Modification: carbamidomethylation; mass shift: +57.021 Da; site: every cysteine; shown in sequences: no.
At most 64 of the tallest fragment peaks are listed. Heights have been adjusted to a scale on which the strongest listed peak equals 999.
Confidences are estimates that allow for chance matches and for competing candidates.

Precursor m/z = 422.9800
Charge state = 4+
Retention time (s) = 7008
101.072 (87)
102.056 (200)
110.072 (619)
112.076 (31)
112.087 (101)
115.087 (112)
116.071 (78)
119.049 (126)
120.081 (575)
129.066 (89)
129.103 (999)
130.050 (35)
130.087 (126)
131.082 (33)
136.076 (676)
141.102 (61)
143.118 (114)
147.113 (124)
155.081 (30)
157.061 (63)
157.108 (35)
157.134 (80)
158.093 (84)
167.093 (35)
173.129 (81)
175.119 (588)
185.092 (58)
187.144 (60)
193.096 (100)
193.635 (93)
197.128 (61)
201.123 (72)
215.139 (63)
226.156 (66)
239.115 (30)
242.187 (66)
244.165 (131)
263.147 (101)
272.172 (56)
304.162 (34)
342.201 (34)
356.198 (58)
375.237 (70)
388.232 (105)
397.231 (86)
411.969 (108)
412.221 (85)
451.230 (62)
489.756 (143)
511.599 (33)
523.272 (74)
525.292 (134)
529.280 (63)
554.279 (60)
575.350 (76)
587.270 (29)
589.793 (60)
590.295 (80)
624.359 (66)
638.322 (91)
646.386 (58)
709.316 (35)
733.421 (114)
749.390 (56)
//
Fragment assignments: [(102.056, "immonium E"), (112.087, "immonium R-NH3"), (120.081, "immonium F"), (157.108, "b(2)++"), (158.093, "y(1)-NH3"), (175.119, "y(1)"), (304.162, "y(2)"), (356.198, "b(6)++"), (397.231, "b(3)-NH3"), (451.230, "y(3)"), (489.756, "y(7)++"), (511.599, "y(12)+++"), (554.279, "y(8)++"), (589.793, "y(9)++"), (590.295, "y(9)++ isotope"), (638.322, "y(10)++"), (709.316, "y(5)")]
Top hit: RRTPAEIREEFER
Est. probability: 0.90
Molecular formula: C71H117N25O23; Calculated mass: 1687.8754 Da; Precursor mass error: +9.1 ppm; Share of listed intensity explained: 29%; Bond coverage: 10 of 12; Protein: DnaJ homolog subfamily C member 11 (DNAJC11, Q9NVH1); Measured neutral mass: 1687.891 Da

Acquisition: The analysed material came from Homo sapiens. Digestion was done with trypsin. Fragmentation = HCD.